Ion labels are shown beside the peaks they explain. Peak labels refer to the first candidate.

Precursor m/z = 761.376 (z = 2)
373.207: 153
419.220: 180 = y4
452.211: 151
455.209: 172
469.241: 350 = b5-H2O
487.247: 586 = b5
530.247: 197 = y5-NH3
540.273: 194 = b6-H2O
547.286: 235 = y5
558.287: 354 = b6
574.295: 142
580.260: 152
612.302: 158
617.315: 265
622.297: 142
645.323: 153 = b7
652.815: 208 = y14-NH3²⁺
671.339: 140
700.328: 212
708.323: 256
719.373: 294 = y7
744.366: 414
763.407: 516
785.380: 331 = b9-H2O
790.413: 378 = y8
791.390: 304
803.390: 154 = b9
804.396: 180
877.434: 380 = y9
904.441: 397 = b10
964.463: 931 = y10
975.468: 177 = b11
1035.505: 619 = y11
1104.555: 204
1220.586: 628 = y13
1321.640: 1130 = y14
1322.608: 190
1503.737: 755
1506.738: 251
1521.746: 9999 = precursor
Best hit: SLTGQASSATAQQSGK
Estimated probability: 0.99
Competing matches: none found
PTMs: none
Elemental formula: C60H104N20O26
Share of listed intensity explained: 79%

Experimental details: Biological source: Mus musculus. The sample: material: kidney. Protein digestion was performed with trypsin. The experiment used timsTOF Pro as its mass spectrometer. These are deconvoluted peaks, so an ion of higher charge, the precursor included, can appear at its 1+ m/z.